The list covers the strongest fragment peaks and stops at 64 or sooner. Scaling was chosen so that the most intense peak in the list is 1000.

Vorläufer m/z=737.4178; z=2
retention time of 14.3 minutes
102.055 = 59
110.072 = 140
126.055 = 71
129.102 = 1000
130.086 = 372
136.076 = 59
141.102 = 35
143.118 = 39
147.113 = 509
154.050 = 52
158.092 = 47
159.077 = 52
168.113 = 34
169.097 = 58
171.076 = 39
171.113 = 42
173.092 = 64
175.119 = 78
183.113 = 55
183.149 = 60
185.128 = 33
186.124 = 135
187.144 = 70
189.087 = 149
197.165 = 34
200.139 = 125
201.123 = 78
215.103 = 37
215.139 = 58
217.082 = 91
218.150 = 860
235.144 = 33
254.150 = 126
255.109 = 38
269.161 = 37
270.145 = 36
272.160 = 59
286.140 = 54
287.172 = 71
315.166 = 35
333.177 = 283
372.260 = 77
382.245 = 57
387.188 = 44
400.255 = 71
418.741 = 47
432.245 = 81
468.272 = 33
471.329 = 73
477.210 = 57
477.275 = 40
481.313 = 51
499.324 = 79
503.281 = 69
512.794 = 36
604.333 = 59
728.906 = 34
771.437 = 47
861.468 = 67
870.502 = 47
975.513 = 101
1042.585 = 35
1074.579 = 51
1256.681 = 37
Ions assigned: 147.11 y(1) +K, 218.15 y(2) +A, 333.18 y(3) +D, 432.25 y(4) +V, 503.28 y(5) +A, 604.33 y(6) +T, 861.47 y(9) +GTV, 975.51 y(10) +N, 1074.58 y(11) +V, 186.12 b(2) +KG, 287.17 b(3) +T, 400.26 b(4) +L, 499.32 b(5) +V, 771.44 b(8) +NGT, 870.50 b(9) +V, 1042.59 b(11) +TA, 1256.68 b(13) +VD, 129.10 y(1)-H2O, 130.09 y(1)-NH3, 200.14 y(2)-H2O, 201.12 y(2)-NH3, 315.17 y(3)-H2O, 168.11 b(2)-H2O, 169.10 b(2)-NH3, 269.16 b(3)-H2O, 270.15 b(3)-NH3, 382.25 b(4)-H2O, 481.31 b(5)-H2O, 477.28 b(10)-H2O++, 512.79 b(11)-H2O++, 372.26 a(4), 471.33 a(5), 728.91 prec-NH3++, 143.12 internal AV-CO, 159.08 internal GT, 171.11 internal AV, 173.09 internal TA, 187.14 internal TL-CO, 215.10 internal VD, 215.14 internal TL, 254.15 internal GTL-H2O, 272.16 internal GTL, 286.14 internal AVD, 387.19 internal TAVD
Likeliest peptide: KGTLVNGTVTAVDAK, 99%
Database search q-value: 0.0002
Protein match: 30S ribosomal protein S1 (rpsA, A0A191W300)
Residues: 450-464
Organism: Vibrio anguillarum
Order not fixed by the main ion series: K1-G2, G7-T8

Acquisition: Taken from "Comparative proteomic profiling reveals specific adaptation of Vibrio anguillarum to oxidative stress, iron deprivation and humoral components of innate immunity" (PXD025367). In terms of species, the sample is from Vibrio anguillarum. enzyme=trypsin. Recorded with HCD fragmentation (instrument: Q Exactive).